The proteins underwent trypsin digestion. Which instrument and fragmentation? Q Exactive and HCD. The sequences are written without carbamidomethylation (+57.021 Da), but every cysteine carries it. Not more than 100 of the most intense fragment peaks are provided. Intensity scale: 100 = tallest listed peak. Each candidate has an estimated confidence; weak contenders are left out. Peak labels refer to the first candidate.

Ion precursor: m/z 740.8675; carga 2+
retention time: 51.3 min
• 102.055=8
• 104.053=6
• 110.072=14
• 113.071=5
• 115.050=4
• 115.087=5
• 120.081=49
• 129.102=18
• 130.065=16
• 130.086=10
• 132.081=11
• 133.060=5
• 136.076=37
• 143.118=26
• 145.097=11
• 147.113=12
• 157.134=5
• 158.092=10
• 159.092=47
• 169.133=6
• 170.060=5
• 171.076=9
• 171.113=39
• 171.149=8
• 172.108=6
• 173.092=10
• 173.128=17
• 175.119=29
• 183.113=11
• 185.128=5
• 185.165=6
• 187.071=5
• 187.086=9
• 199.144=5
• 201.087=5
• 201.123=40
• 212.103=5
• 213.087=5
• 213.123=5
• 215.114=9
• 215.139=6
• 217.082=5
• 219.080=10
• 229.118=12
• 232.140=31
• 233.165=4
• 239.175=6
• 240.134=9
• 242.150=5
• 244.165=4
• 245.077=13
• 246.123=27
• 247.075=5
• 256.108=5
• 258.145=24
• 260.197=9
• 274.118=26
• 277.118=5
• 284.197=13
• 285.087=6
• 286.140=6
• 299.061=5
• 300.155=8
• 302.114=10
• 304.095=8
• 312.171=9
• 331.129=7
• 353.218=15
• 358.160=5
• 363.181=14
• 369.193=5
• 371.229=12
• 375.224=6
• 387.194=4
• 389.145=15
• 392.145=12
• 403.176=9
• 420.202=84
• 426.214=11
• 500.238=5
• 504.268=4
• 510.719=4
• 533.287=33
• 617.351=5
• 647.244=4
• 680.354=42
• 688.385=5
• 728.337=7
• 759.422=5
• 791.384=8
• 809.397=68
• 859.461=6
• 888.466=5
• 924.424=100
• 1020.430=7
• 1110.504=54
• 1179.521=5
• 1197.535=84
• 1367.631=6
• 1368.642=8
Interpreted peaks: 175.119 = y1 | 232.140 = y2 | 363.181 = y3 | 420.202 = y4 | 533.287 = y5 | 680.354 = y6 | 809.397 = y7 | 924.424 = y8 | 1110.504 = y9 | 1197.535 = y10 | 1367.631 = y12 | 171.113 = b2 | 284.197 = b3 | 371.229 = b4 | 158.092 = y1-NH3 | 215.114 = y2-NH3 | 403.176 = y4-NH3 | 791.384 = y7-H2O | 1179.521 = y10-H2O | 353.218 = b4-H2O | 143.118 = a2 | 173.128 = internal IS-CO | 183.113 = internal IS-H2O | 201.123 = internal IS | 217.082 = internal DE-CO | 240.134 = internal GIS-H2O | 245.077 = internal DE | 246.123 = internal SW-CO | 256.108 = internal SW-H2O | 258.145 = internal GIS | 274.118 = internal SW | 277.118 = internal EF | 302.114 = internal WD | 389.145 = internal SWD | 392.145 = internal DEF | 102.055 = imm E | 104.053 = imm M | 120.081 = imm F | 159.092 = imm W | 1368.642 = y12 iso1
Call: LGISWDEFIGMGR
Conf.: almost certain
Mods: none
Precursor mass error: +1.6 ppm
Explained intensity: 70%
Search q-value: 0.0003